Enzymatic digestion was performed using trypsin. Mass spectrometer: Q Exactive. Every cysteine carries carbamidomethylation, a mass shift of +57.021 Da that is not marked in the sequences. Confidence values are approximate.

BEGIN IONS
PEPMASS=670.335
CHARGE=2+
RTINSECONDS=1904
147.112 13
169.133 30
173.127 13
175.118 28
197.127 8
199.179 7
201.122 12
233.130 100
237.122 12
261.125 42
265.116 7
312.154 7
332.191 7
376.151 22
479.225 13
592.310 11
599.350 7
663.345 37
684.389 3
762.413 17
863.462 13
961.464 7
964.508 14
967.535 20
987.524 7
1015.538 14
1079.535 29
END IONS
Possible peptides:
* M[Oxidation]LDTTVALM[Oxidation]NAK [0.99]
Mods: oxidation on M1 and oxidation on M9 | Molecular formula: C55H98N14O20S2 | Matched intensity: 73% | Backbone bonds with an ion: 9 of 11 | Observed mass: 1338.655 Da
Annotated peaks:
233.130  a2
261.125  b2
663.345  y6
1079.535  y10
376.151  b3
762.413  y7
1015.538  y10-CH4SO
964.508  y9
479.225  y4
147.112  y1
863.462  y8
201.122  y2-NH3
592.310  y5
197.127  b2-CH4SO
312.154  b3-CH4SO
332.191  y3
599.350  y6-CH4SO